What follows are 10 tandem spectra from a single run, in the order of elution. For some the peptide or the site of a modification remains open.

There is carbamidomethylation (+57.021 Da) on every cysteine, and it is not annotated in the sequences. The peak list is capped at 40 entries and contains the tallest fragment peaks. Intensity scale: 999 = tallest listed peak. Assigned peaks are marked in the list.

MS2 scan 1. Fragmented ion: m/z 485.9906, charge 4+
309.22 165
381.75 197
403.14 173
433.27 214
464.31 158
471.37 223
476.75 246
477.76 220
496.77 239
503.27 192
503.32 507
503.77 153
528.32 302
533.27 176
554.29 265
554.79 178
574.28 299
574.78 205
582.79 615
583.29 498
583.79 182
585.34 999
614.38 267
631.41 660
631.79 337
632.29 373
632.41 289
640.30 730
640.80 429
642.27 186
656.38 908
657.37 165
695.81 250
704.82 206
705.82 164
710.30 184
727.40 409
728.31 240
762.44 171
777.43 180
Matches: unidentified

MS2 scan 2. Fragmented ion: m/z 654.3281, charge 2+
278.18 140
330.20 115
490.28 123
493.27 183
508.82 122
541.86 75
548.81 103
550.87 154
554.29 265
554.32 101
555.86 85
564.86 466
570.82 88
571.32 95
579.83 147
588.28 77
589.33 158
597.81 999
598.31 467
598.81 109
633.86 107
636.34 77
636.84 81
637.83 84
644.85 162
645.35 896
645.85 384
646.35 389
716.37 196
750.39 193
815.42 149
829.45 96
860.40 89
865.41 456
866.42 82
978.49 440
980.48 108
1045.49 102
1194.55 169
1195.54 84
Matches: no confident match

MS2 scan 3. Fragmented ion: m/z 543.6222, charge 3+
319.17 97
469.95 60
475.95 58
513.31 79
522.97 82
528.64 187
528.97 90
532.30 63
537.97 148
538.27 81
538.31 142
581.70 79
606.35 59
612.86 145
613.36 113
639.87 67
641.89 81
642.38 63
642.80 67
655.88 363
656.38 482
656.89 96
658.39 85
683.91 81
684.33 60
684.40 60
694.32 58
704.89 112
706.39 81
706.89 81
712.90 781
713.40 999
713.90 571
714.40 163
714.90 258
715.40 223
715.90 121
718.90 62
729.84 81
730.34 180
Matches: unassigned

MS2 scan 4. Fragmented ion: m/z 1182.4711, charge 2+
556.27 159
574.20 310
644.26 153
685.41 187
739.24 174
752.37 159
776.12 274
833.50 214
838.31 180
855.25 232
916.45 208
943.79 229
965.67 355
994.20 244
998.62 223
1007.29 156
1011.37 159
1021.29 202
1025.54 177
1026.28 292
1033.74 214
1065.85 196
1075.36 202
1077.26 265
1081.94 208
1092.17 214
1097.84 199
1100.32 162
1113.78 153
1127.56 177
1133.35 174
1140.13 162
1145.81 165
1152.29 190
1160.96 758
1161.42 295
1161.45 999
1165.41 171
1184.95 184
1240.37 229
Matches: not identified

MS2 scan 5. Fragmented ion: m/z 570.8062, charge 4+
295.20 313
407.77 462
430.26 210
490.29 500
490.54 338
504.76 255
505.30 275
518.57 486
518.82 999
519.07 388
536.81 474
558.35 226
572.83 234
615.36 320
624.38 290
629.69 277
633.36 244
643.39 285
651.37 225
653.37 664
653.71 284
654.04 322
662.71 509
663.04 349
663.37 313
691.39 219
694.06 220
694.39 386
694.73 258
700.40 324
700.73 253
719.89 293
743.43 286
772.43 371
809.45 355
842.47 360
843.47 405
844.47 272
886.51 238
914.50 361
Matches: unidentified

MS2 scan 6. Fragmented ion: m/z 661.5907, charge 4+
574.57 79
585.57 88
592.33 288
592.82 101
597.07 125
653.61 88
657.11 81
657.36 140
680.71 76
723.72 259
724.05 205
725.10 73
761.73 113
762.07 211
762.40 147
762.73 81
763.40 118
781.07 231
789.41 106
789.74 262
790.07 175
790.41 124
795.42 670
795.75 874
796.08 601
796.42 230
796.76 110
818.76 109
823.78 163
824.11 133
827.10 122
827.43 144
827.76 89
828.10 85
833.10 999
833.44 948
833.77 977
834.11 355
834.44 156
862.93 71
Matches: no confident match

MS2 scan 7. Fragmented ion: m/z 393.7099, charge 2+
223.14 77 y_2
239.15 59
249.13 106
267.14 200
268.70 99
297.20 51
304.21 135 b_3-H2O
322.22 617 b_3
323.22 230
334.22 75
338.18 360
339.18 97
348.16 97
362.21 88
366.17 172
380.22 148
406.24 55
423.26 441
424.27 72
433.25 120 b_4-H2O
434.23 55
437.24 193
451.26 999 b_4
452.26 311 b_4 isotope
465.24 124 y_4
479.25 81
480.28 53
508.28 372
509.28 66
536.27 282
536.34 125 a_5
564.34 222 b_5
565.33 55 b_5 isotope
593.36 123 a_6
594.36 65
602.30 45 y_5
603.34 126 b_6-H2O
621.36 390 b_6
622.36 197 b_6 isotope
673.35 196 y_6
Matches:
  LAHEIGF: confident, 98%

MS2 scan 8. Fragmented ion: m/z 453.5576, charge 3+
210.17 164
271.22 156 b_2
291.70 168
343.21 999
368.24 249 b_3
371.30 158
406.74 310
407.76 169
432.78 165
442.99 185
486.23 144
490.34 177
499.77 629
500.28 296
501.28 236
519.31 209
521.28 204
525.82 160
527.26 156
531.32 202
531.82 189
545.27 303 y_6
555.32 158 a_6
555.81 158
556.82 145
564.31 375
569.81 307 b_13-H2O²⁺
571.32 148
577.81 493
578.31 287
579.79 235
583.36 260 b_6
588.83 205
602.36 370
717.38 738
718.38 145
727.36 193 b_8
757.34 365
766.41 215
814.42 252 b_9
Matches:
  NRPGGTSGSGEGVAL: likely, 80%
  something unlisted: unlikely, 20%

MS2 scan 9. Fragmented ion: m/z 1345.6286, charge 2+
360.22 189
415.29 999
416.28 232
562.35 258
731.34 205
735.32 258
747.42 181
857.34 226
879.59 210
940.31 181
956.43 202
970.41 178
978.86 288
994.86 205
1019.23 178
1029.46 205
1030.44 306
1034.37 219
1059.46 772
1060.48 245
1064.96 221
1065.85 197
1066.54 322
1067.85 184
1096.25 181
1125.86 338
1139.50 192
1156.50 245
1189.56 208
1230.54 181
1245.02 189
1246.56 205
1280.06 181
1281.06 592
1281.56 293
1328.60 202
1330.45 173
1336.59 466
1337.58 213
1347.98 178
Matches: no reliable match

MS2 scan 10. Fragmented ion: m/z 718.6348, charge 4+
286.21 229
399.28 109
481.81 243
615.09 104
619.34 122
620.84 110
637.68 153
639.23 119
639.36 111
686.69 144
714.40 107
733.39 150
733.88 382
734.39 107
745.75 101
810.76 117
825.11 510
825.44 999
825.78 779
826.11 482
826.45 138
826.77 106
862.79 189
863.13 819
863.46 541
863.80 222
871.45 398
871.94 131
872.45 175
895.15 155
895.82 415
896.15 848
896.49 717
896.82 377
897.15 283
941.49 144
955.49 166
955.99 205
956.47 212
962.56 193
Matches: none found

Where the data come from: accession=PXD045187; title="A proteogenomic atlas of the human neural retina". The sample was obtained from Homo sapiens. Conditions of this sample: material: neural retina; clinical group: healthy (no visual impairment). The peptides come from proteins digested with chymotrypsin. MS/MS acquired on timsTOF Pro 2. Fragments were measured at unit resolution, so match them within 0.5 m/z.